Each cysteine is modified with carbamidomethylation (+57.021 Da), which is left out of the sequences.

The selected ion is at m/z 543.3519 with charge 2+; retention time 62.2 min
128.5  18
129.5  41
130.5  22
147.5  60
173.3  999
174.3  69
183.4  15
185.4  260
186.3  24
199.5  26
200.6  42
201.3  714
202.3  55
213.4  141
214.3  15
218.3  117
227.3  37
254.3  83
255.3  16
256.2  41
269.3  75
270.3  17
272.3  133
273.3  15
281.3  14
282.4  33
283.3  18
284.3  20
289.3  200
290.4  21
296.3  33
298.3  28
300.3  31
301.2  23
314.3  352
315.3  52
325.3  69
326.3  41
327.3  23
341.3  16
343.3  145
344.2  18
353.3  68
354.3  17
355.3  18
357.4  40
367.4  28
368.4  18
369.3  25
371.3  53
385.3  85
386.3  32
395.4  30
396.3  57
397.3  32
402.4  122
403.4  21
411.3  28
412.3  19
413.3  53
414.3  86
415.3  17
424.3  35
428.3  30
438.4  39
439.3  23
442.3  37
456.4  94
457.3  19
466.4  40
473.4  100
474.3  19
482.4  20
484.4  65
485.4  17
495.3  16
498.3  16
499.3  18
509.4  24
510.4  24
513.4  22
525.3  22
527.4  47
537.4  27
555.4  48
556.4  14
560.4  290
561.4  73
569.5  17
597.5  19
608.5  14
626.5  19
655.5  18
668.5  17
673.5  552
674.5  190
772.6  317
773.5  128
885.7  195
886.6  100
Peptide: SLLVLSALAAK
Assignment confidence: 0.99
Alternatives: none in contention
Molecular formula: C50H92N12O14
Intensity explained: 63%
Backbone bonds with an ion: 8 of 10
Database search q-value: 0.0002
Annotated peaks: a2 (173.3), b2 (201.3), y2 (218.3), y3-NH3 (272.3), y3 (289.3), b3-H2O (296.3), b3 (314.3), y4-NH3 or a4 (385.3), b4-H2O (395.4), y4 (402.4), y4 13C (403.4), b4 (413.3), y5-NH3 (456.4), y5-NH3 13C (457.3), y5 (473.4), y5 13C (474.3), y6 (560.4), y6 13C (561.4), y7 (673.5), y7 13C (674.5), y8 (772.6), y8 13C (773.5), y9 (885.7), y9 13C (886.6)

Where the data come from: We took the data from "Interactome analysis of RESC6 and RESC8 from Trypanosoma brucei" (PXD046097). Sample species: Trypanosoma brucei. Conditions of this sample: strain: procyclic form 29-13; material: mitochondrial extract; extract: streptavidin pulldown of biotinylated proteins; genotype: RESC8-TurboID, RESC14 RNAi. The peptides result from digestion with trypsin. The spectra come from Orbitrap Fusion Lumos, and fragmentation was by HCD. MS2 resolution: low (0.5 m/z tolerance).